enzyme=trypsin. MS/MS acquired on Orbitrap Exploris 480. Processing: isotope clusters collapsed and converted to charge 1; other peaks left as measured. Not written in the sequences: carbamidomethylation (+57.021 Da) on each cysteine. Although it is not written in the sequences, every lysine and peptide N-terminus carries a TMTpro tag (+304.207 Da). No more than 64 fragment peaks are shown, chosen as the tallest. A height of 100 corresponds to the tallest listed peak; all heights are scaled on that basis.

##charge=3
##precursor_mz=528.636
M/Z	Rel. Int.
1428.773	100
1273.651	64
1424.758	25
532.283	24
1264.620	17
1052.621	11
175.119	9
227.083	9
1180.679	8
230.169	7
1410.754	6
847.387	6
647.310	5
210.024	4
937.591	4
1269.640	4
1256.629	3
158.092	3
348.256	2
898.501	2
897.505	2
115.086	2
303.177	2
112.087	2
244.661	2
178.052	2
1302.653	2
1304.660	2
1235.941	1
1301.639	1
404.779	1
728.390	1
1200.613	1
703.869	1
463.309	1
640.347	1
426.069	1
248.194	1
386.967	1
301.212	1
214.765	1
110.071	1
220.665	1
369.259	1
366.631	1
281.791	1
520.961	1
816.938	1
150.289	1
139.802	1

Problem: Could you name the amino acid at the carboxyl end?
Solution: Arginine (R).

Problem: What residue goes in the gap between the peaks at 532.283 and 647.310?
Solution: That is a gap of 115.027, so it matches aspartate (D) (residue mass 115.027).

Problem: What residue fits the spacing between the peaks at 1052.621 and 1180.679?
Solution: The interval measures 128.058 and matches glutamine (Q), residue mass 128.059.

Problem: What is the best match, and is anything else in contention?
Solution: KAEDQTQR
Match confidence: 0.99
Other possibilities: none in contention

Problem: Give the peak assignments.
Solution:
- immonium R-NH3, 112.087
- y1-NH3, 158.092
- y1, 175.119
- y2, 303.177
- b1++, 369.259
- b2++, 404.779
- y4, 532.283
- y5, 647.310
- y7, 847.387
- b3, 937.591
- b4, 1052.621
- b5, 1180.679